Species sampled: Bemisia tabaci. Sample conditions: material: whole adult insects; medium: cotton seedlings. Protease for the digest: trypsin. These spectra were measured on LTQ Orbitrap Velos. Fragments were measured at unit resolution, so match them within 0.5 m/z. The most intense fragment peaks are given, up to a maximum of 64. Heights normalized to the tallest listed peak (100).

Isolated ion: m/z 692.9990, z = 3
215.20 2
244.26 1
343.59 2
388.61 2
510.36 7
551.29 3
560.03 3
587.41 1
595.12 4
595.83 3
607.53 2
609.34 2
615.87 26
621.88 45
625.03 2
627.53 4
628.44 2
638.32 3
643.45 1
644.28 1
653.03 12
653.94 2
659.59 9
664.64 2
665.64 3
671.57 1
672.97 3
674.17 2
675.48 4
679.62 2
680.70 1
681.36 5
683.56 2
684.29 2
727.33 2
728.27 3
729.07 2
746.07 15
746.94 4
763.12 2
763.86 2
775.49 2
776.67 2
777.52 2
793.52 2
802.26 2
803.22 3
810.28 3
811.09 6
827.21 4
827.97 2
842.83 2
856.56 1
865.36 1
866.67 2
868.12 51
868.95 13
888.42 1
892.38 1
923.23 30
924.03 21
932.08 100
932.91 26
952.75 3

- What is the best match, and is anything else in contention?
  TLQDEWDAVMLHSFTQR
Match confidence: 99%

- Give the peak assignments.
  - y8++, 510.36
- y4, 551.29
- y9++, 560.03
- y15-H2O+++, 615.87
- y15+++, 621.88
- y5, 638.32
- y11++, 653.03
- y16+++, 659.59
- y12++, 746.07
- y14++, 868.12
- y15++, 932.08